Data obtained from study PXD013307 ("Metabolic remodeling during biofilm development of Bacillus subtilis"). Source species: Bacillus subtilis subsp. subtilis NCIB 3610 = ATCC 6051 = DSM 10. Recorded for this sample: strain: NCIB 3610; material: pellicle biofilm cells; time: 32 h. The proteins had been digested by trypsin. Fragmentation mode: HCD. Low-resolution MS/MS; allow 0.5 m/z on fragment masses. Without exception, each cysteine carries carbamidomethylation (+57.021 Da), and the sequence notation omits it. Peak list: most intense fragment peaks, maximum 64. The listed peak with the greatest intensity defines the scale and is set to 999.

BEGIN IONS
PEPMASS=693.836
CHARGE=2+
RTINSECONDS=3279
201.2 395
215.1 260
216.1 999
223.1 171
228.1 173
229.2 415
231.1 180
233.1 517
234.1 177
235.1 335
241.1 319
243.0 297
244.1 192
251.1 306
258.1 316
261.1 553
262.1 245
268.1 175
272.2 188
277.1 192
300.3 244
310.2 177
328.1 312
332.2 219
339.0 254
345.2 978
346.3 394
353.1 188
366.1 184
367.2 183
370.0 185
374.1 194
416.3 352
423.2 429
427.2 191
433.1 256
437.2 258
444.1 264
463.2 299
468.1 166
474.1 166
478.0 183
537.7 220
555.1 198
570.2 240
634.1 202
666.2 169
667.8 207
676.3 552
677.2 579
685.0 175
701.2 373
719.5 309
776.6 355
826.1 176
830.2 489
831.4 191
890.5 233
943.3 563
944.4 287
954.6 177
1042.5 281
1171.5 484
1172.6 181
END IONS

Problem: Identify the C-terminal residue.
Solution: The residue is lysine (K).

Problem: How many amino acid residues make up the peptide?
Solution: It has 11 residues.

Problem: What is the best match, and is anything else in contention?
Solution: SQEVLEMFFEK - 0.99

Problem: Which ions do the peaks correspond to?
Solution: 216.1 (b2); 345.2 (b3); 943.3 (y7); 830.2 (y6); 1171.5 (y9); 423.2 (y3); 701.2 (y5); 328.1 (b3-NH3); 944.4 (y7 13C); 1042.5 (y8); 444.1 (b4); 570.2 (y4); 427.2 (b4-NH3); 831.4 (y6 13C); 1172.6 (y9 13C); 685.0 (precursor-H2O(2+))

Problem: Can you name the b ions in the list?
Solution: b2, b3 and b4.